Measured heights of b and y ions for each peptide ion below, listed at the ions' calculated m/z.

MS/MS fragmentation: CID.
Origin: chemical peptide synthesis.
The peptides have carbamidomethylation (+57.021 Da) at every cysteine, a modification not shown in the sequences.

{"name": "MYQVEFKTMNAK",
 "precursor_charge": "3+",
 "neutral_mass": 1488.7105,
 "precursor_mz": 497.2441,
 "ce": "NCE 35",
 "peak_list": {"147.113": [20, "y1"],"166.600": [2, "y3++"],"218.150": [14, "y2"],"232.120": [13, "y4++"],"282.644": [52, "y5++"],"295.111": [835, "b2"],"332.193": [62, "y3"],"346.692": [129, "y6++"],"420.226": [1042, "y7++"],"423.170": [276, "b3"],"463.233": [96, "y4"],"484.747": [355, "y8++"],"514.250": [28, "b8++"],"522.238": [112, "b4"],"534.281": [1427, "y9++"],"564.281": [382, "y5"],"579.770": [25, "b9++"],"598.311": [6895, "y10++"],"636.791": [47, "b10++"],"651.281": [315, "b5"],"672.310": [115, "b11++"],"679.842": [10000, "y11++"],"692.376": [140, "y6"],"798.349": [47, "b6"],"839.444": [60, "y7"],"926.444": [6, "b7"],"968.487": [38, "y8"],"1027.492": [12, "b8"],"1067.555": [29, "y9"],"1158.532": [1, "b9"]}}

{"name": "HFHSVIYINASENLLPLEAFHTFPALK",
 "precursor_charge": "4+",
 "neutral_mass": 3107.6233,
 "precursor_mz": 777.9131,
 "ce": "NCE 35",
 "peak_list": {"241.131": [47, "b6+++"],"255.116": [103, "b4++"],"260.197": [125, "y2"],"271.825": [110, "y7+++"],"285.135": [238, "b2"],"288.181": [118, "y5++"],"295.485": [150, "b7+++"],"304.651": [354, "b5++"],"331.234": [214, "y3"],"333.180": [115, "b8+++"],"361.193": [614, "b6++"],"371.194": [180, "b9+++"],"407.235": [210, "y7++"],"422.194": [213, "b3"],"425.236": [223, "y11+++"],"428.287": [649, "y4"],"442.724": [4011, "b7++"],"457.587": [85, "y12+++"],"466.898": [110, "b12+++"],"495.282": [224, "y13+++"],"499.266": [3818, "b8++"],"504.913": [652, "b13+++"],"509.226": [277, "b4"],"516.287": [493, "y9++"],"542.607": [357, "b14+++"],"556.288": [4492, "b9++"],"575.355": [490, "y5"],"580.809": [337, "y10++"],"591.806": [8667, "b10++"],"608.294": [954, "b5"],"612.653": [971, "b16+++"],"635.322": [2013, "b11++"],"637.351": [446, "y11++"],"643.016": [586, "y17+++"],"650.348": [304, "b17+++"],"666.695": [685, "y18+++"],"676.403": [1155, "y6"],"685.877": [5942, "y12++"],"693.362": [772, "b18+++"],"699.844": [3411, "b12++"],"704.709": [1250, "y19+++"],"717.041": [547, "b19+++"],"721.378": [2688, "b6"],"742.404": [10000, "y20+++"],"742.419": [10000, "y13++"],"756.865": [1704, "b13++"],"796.758": [750, "y21+++"],"798.961": [2935, "y14++"],"811.750": [246, "b21+++"],"813.407": [5220, "b14++"],"813.462": [5220, "y7"],"834.453": [615, "y22+++"],"845.432": [209, "b22+++"],"855.983": [6738, "y15++"],"867.476": [476, "y23+++"],"869.949": [3621, "b15++"],"884.441": [2695, "b7"],"894.455": [1177, "b23+++"],"896.486": [217, "y24+++"],"918.476": [430, "b16++"],"920.504": [3438, "y16++"],"942.173": [531, "y25+++"],"950.485": [260, "b25+++"],"960.530": [486, "y8"],"964.020": [8296, "y17++"],"988.180": [257, "b26+++"],"997.525": [1594, "b8"],"999.538": [5303, "y18++"],"1031.567": [271, "y9"],"1039.539": [876, "b18++"],"1056.560": [8511, "y19++"],"1111.568": [635, "b9"],"1113.102": [947, "y20++"],"1148.592": [131, "b20++"],"1160.610": [117, "y10"],"1182.605": [401, "b10"],"1194.634": [797, "y21++"],"1251.176": [151, "y22++"],"1267.645": [28, "b22++"],"1269.637": [72, "b11"],"1273.694": [55, "y11"],"1300.710": [9, "y23++"],"1370.747": [749, "y12"],"1389.706": [48, "b24++"],"1398.680": [29, "b12"],"1412.755": [18, "y25++"],"1483.831": [85, "y13"],"1738.891": [13, "b15"],"1835.944": [20, "b16"]}}

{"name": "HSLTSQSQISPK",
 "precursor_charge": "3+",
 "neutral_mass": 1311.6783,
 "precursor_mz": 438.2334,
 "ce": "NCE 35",
 "peak_list": {"147.113": [707, "y1"],"166.102": [88, "y3++"],"220.119": [251, "b4++"],"222.644": [288, "y4++"],"225.098": [1102, "b2"],"244.166": [2974, "y2"],"263.635": [564, "b5++"],"286.674": [671, "y5++"],"327.664": [3208, "b6++"],"330.190": [2837, "y6++"],"331.198": [8989, "y3"],"338.182": [765, "b3"],"371.180": [3906, "b7++"],"394.219": [2749, "y7++"],"435.209": [11, "b8++"],"437.735": [305, "y8++"],"439.230": [314, "b4"],"444.282": [4912, "y4"],"488.259": [4290, "y9++"],"491.751": [10000, "b9++"],"526.262": [7891, "b5"],"535.267": [5171, "b10++"],"572.340": [4221, "y5"],"583.794": [884, "b11++"],"588.317": [312, "y11++"],"654.321": [2842, "b6"],"659.372": [7935, "y6"],"741.353": [253, "b7"],"787.431": [206, "y7"],"869.411": [782, "b8"],"874.463": [87, "y8"],"975.511": [12, "y9"],"982.495": [15, "b9"]}}